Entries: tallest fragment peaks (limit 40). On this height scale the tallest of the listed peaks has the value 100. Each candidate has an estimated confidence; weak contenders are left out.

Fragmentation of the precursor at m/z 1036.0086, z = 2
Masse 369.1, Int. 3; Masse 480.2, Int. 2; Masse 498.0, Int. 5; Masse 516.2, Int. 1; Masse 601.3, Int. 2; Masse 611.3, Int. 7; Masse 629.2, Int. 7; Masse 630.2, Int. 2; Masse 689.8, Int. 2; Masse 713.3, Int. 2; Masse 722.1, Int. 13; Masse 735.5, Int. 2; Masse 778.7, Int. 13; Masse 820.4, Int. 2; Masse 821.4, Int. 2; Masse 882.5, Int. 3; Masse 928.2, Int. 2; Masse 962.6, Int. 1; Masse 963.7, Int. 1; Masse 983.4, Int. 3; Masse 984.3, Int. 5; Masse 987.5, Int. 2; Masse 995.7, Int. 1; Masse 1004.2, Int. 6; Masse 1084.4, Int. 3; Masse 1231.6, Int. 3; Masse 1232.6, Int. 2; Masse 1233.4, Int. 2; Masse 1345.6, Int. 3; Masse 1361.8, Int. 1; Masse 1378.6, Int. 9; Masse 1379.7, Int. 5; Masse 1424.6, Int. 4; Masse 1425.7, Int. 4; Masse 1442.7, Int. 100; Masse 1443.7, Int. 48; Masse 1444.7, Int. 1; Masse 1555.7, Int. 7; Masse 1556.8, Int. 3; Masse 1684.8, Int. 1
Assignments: 735.5 is y6; 882.5 is y7; 983.4 is y8; 1084.4 is y9; 1231.6 is y10; 1345.6 is y11; 1442.7 is y12; 722.1 is y12++; 1555.7 is y13; 778.7 is y13++; 516.2 is b5; 629.2 is b6; 987.5 is b9; 1424.6 is y12-H2O; 1425.7 is y12-NH3; 369.1 is b4-H2O; 498.0 is b5-H2O; 611.3 is b6-H2O; 601.3 is a6; 630.2 is b6 isotope; 1232.6 is y10 isotope; 1443.7 is y12 isotope; 1556.8 is y13 isotope
Match: ESGLEIPNM[Oxidation]TTFM[Oxidation]QSLIK (prob. 0.99)
Calculated mass: 2070.0013 Da
Cleavages seen: 8 of 17
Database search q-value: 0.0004
Protein: Repressor Rok (rok, O34857)
Protein positions: 147-164
Species: Bacillus subtilis
Precursor neutral mass: 2070.003 Da
Residues whose order the peaks leave open: E1-E5, M13-K18

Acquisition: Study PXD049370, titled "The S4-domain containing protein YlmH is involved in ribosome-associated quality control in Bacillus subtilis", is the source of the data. Sample species: Bacillus subtilis subsp. subtilis str. 168. The sample: strain: 168; material: cells; medium: LB; extract: anti-FLAG affinity pull-down, in-gel tryptic digest. The proteins underwent trypsin digestion. Data acquired on Q Exactive Plus. Fragment tolerance: 0.5 m/z.